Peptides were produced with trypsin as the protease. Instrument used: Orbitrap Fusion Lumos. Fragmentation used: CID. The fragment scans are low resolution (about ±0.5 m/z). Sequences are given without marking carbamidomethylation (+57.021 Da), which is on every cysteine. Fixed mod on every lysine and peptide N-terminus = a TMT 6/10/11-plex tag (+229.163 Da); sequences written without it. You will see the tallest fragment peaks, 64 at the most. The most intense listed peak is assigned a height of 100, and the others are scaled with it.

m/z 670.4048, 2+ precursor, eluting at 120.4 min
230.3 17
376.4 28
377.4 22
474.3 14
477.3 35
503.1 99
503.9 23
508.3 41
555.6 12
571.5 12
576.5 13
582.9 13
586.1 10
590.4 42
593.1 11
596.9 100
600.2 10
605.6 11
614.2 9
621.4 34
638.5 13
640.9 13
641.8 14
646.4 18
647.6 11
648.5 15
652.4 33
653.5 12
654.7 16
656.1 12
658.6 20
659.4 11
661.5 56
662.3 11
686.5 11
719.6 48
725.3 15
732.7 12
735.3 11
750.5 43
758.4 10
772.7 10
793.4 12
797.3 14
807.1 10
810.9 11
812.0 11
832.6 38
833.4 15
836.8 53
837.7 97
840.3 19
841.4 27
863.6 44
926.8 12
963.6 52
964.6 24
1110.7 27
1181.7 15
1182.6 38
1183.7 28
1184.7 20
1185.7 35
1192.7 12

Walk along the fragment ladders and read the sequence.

The precursor ion (m/z 670.4048, charge 2+) has a neutral mass of 1338.795 Da.

The y series goes from the C-terminus, and its starting value is water plus a proton (19.018):
y1 376.4: +357.4 = K(+229.16)
y2 477.3: +100.9 = T
y3 590.4: +113.1 = L/I
y4 719.6: +129.2 = E
y5 832.6: +113.0 = L/I
y6 963.6: +131.0 = M
Delta (MH+ - last y): 376.2 = F with the terminal +229.16

The b ladder begins at 1.007 (a proton) and is read from the N-terminus:
b2 508.3: +507.3 = a gap that may be D + Y, or F + M, or M + M(+15.99), after taking off the terminal +229.16 (this step gives no order)
b3 621.4: +113.1 = L/I
b4 750.5: +129.1 = E
b5 863.6: +113.1 = L/I
Whole peptide (MH+, less water) minus the last b ion: 458.2 = a gap that may be K(+229.16) + T (this step gives no order)

Matched to FMIELTK, 1338.799 Da calc. Caveat: nothing in these steps tells L from I.

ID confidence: almost certain, 99%
Assigned peaks:
376.4 y1+
477.3 y2+
508.3 b2+
590.4 y3+
621.4 b3+
661.5 prec-H2O++
719.6 y4+
750.5 b4+
832.6 y5+
833.4 y5+ iso1
863.6 b5+
963.6 y6+